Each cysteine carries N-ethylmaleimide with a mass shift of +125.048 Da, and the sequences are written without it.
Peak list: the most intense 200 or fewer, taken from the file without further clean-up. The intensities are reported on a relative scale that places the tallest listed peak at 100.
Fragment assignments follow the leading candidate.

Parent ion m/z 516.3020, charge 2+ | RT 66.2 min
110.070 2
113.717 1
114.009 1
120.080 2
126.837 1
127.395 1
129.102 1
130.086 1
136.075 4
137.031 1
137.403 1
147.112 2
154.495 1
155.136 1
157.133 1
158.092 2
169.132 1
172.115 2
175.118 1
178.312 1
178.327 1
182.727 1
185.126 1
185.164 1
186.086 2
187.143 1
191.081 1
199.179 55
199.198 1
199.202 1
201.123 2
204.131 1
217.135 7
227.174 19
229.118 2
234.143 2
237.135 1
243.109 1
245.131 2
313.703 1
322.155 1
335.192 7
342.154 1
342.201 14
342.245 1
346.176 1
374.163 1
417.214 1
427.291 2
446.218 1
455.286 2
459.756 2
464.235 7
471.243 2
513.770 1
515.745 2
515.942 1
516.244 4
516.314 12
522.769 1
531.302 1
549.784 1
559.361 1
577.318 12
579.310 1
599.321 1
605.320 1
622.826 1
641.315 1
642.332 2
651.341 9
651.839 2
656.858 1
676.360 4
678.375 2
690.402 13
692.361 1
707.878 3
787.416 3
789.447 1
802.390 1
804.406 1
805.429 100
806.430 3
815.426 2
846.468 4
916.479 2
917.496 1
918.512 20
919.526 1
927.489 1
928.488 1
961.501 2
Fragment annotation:
805.429  y7
199.179  a2
918.512  y8
227.174  b2
342.201  b3
690.402  y6
577.318  y5
464.235  y4
335.192  y3
787.416  y7-H2O
806.430  y7 isotope
229.118  internal-LD
234.143  y2
455.286  b4
201.123  internal-LD-CO
147.112  y1
471.243  internal-DLLE
459.756  y8^2
427.291  a4
129.102  y1-H2O
446.218  y4-H2O
130.086  y1-NH3
Ranked matches:
1. LLDLLETSK (confidence 0.99)
PTMs: none; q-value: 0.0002
Likely interfering peptide: MLGSIQTHFWAVR (3+), giving y1 175.118, b2 245.131, y4 531.302, y5 678.375, y6 815.426, y7 916.479

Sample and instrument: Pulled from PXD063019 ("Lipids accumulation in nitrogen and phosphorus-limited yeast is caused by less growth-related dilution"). The study covers Yarrowia lipolytica and Rhodotorula toruloides. The proteins were cleaved with trypsin. The fragmentation method was HCD.